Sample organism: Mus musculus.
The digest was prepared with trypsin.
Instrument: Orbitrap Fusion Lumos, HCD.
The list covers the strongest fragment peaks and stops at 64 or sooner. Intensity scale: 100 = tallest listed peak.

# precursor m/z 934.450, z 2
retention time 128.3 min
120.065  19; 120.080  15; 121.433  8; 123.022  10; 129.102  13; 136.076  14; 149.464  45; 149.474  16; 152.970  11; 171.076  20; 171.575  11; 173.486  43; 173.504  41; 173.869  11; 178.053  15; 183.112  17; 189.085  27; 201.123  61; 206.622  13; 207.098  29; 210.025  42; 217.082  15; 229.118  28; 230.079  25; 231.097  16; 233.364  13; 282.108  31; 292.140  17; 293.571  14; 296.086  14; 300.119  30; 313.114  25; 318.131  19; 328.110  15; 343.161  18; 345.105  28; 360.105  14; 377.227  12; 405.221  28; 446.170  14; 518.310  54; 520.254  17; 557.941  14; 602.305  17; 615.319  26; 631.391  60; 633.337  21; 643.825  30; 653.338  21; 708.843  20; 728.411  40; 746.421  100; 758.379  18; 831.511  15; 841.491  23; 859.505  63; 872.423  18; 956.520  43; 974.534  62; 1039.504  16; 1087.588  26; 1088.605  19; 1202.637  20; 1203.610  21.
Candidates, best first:
1) EVPGHILLDIDNDTEST (99%)
PTMs: none
Bonds covered: 9 of 16
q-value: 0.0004
Residues whose order the peaks leave open: E1-V2, P3-H5, I10-D11, N12-E15
Identified fragments:
* 120.07 = y1+
* 207.10 = y2+
* 229.12 = b2+
* 520.25 = b5+
* 633.34 = b6+
* 746.42 = b7+
* 859.51 = b8+
* 974.53 = b9+
* 1202.64 = b11+
* 189.09 = y2-H2O+
* 318.13 = y3-H2O+
* 728.41 = b7-H2O+
* 841.49 = b8-H2O+
* 956.52 = b9-H2O+
* 201.12 = a2+
* 831.51 = a8+
* 292.14 = internal PGH
* 343.16 = internal IDN
* 345.11 = internal DND
* 518.31 = internal PGHIL
* 631.39 = internal PGHILL